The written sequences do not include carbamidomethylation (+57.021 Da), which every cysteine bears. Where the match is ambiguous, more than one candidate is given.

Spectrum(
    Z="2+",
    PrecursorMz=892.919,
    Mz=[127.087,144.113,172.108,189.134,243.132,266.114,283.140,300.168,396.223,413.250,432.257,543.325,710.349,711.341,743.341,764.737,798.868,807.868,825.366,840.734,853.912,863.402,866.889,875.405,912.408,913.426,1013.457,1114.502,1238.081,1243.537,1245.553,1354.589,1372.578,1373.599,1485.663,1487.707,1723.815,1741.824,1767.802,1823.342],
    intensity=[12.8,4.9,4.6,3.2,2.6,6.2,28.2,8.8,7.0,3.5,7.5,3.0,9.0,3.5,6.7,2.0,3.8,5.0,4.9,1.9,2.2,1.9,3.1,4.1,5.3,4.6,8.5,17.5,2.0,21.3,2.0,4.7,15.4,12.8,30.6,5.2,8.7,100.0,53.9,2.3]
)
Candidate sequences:
1. K(carb)QIEETTSDYDREK 0.55
2. (carb)-KQIEETTSDYDREK 0.35
Too few site-determining ions to place the modification firmly.
From protein: Chaperonin GroEL (groEL, P30718); Protein's organism: Pseudomonas aeruginosa
Peak assignments under the best match: 144.11 a1, 243.13 int IE, 283.14 b2-NH3, 300.17 b2, 396.22 b3-NH3, 413.25 b3, 432.26 y3, 710.35 y5, 743.34 y12^2, 798.87 y13-NH3^2, 825.37 y6, 912.41 y7, 1013.46 y8, 1114.50 y9, 1243.54 y10, 1354.59 y11-H2O, 1372.58 y11, 1485.66 y12

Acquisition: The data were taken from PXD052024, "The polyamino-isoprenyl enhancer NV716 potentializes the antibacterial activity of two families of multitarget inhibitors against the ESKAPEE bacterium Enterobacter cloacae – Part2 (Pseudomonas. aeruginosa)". Source organism: Pseudomonas aeruginosa BWHPSA046. Experimental condition: strain: PAO1; material: total cell lysate; extract: streptavidin enrichment of desthiobiotin-clicked proteins. Digestion was done with trypsin. Measurements were performed with Q Exactive Plus as the instrument. Note that fragments of known charge are reported as if singly charged.